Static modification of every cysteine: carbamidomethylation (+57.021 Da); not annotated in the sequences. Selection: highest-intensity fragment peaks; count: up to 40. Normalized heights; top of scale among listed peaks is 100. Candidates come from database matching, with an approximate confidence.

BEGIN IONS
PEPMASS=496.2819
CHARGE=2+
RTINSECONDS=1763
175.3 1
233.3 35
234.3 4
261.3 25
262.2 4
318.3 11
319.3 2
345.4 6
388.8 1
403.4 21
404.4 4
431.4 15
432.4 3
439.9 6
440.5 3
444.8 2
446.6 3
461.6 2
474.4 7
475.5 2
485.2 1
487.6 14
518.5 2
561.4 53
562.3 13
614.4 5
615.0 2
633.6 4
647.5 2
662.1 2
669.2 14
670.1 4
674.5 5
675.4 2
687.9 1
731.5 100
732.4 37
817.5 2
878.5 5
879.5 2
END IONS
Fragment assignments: y1 at 175.3; y3 at 345.4; y4 at 474.4; y5 at 561.4; y6 at 674.5; y7 at 731.5; y8 at 878.5; y8(2+) at 439.9; b2 at 261.3; b3 at 318.3; b4 at 431.4; b5 at 518.5; b6 at 647.5; b8 at 817.5; a2 at 233.3; a4 at 403.4; precursor-H2O(2+) at 487.6; b4 M+1 at 432.4; y4 M+1 at 475.5; y5 M+1 at 562.3; y6 M+1 at 675.4; y7 M+1 at 732.4; y8 M+1 at 879.5
Call: LFGISEGLR
Confidence in the match: 0.99
Next best: none close
Mods: none
Formula: C45H74N12O13
Theoretical neutral mass: 990.5498 Da
Precursor mass error: -0.6 ppm
Intensity explained: 87%
Backbone bonds with an ion: 7 of 8
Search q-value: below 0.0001
Neutral mass: 990.549 Da

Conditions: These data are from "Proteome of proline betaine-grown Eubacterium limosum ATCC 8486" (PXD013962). The sample analysed here came from Eubacterium limosum. Sample conditions: strain: ATCC 8486; material: cells; medium: defined medium with 50 mM proline betaine; treatment: growth substrate proline betaine. Protease for the digest: trypsin. Tandem mass spectra were obtained on Orbitrap Fusion. MS2 resolution: low (0.5 m/z tolerance).